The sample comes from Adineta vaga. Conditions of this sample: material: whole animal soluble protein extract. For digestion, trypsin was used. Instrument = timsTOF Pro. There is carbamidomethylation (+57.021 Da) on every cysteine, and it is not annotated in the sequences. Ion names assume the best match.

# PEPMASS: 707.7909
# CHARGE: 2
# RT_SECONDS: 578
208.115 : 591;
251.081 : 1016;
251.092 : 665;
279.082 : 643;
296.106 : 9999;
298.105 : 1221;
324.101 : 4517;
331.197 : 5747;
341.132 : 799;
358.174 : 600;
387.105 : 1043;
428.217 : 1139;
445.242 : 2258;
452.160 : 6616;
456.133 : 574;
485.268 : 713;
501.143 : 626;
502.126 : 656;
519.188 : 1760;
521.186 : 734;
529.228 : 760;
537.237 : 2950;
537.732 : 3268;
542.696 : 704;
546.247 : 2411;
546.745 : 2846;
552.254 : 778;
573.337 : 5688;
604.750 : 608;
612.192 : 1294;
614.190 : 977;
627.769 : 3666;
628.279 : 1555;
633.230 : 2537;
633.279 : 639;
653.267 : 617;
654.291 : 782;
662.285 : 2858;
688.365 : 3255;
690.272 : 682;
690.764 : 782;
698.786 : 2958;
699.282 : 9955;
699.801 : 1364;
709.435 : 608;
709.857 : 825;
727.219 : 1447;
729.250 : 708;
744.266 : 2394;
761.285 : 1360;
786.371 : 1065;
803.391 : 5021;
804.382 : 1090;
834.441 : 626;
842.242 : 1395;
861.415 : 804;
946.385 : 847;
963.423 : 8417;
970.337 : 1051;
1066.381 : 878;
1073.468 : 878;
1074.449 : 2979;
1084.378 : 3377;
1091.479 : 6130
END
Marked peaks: 296.11 a2, 324.10 b2, 331.20 y3, 358.17 int. DKN, 428.22 y4-NH3, 445.24 y4, 452.16 b3, 519.19 int. CDDK, 537.24 y9-H2O^2, 537.73 y9-NH3^2, 542.70 b8^2, 546.25 y9^2, 546.75 y9^2 isotope, 573.34 y5, 612.19 b4, 627.77 y10^2, 688.37 y6, 698.79 precursor-H2O^2, 699.28 precursor-NH3^2, 727.22 b5, 786.37 y7-NH3, 803.39 y7, 842.24 b6, 946.39 y8-NH3, 963.42 y8, 970.34 b7, 1066.38 b8-H2O, 1073.47 y9-H2O, 1074.45 y9-NH3, 1084.38 b8, 1091.48 y9
Best hit: CYQCDDKNPSK
Confidence: very strong
Modifications: only the fixed ones
Molecular formula: C56H87N17O22S2
Calculated monoisotopic mass: 1413.5653 Da
Precursor error: +1.4 ppm
Share of listed intensity explained: 76%
Bond coverage: 8 of 10
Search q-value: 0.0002